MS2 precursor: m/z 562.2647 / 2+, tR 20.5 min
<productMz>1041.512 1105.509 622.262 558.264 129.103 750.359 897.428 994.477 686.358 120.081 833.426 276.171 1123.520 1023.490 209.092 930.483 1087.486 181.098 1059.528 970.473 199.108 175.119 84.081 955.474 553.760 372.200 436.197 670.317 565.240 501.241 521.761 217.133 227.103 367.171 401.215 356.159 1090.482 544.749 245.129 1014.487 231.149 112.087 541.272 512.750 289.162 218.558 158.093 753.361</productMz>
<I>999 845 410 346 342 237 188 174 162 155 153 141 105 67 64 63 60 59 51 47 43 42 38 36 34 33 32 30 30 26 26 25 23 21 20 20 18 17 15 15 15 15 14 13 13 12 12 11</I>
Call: EPFKGEM(+15.99)NR
Confidence in the match: firm
Modifications: oxidation on M7 | Calculated monoisotopic mass: 1122.5128 Da | Precursor mass error: +1.8 ppm | Share of listed intensity explained: 46% | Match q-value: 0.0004 | Precursor neutral mass: 1122.515 Da | Order taken from the database: none
Marked peaks:
175.119	y1
289.162	y2
436.197	y3
565.240	y4
622.262	y5
750.359	y6
897.428	y7
994.477	y8
227.103	b2
158.093	y1-NH3
372.200	y3-CH4SO
501.241	y4-CH4SO
558.264	y5-CH4SO
686.358	y6-CH4SO
367.171	y6-NH3 2+
833.426	y7-CH4SO
930.483	y8-CH4SO
209.092	b2-H2O
356.159	b3-H2O
541.272	b5-H2O
670.317	b6-H2O
199.108	a2
1123.520	precursor
84.081	Imm-K-NH3
112.087	Imm-R-NH3
120.081	Imm-F

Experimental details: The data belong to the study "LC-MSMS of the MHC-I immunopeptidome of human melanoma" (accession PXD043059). The sample analysed here came from Homo sapiens. Recorded for this sample: extract: MHC class I immunoprecipitated peptides. No protease was added before measurement. Instrument | orbitrap.